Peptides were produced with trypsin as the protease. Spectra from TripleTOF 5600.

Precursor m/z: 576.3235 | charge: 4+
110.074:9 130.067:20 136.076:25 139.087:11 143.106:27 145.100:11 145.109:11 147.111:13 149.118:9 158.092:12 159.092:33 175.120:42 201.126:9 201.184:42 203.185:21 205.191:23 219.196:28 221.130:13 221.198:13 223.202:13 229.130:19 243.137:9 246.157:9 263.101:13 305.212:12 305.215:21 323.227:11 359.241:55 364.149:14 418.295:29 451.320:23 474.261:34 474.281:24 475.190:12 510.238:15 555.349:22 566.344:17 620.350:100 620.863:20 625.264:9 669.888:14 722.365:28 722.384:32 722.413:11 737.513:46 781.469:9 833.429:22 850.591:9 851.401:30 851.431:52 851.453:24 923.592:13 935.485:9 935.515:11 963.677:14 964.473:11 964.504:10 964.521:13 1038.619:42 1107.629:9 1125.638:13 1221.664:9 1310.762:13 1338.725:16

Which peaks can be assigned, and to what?
y1: 175.120
y2: 246.157
y3: 359.241
y4: 474.261
y6: 722.384
y7: 851.431
y8: 964.504
b1: 737.513
b2: 923.592
b3: 1038.619
b4: 1125.638
b5^2: 620.350
b6^2: 669.888
y1-NH3: 158.092
y2-NH3: 229.130
y7-H2O: 833.429
b4-H2O: 1107.629
b5-H2O: 1221.664
internal FD: 263.101
internal TFD: 364.149
Imm-W: 159.092
tag ion: 305.212

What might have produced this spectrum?
(itraq8)-K(itraq8)WDSNVIETFDIAR (0.99)

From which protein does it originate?
START domain-containing protein (STARD10, A0ABI7ZHJ0), residues 137 to 150.